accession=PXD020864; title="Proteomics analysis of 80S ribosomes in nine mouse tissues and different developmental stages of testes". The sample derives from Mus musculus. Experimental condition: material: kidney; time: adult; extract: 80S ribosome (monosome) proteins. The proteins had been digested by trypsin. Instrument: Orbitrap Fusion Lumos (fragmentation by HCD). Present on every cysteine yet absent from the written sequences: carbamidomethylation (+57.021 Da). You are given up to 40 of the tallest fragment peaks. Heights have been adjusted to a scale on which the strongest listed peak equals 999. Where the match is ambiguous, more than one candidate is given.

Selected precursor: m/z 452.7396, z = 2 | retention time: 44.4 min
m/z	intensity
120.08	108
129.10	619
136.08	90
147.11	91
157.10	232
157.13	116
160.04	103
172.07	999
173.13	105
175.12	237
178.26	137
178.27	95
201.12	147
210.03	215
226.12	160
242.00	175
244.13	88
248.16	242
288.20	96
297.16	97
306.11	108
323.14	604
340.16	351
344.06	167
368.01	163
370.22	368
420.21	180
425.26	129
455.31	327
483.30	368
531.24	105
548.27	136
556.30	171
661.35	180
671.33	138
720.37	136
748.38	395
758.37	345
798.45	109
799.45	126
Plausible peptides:
  [+43.0058]-LSLQGDTK [probable, 85%]
Modifications: carbamylation on the N-terminus; Calculated monoisotopic mass: 903.4662 Da; Error: -1.7 ppm; Intensity explained: 32%; Bonds covered: 6 of 7; Protein: Carboxylesterase 1F (Ces1f, Q91WU0); Protein's organism: Mus musculus
Fragment ions: a1 = 129.10; y1 = 147.11; b1 = 157.10; b2-H2O = 226.12; b2 = 244.13; y2 = 248.16; y4 = 420.21; y5-NH3 = 531.24; y5 = 548.27; y6 = 661.35; y7 = 748.38; b7 = 758.37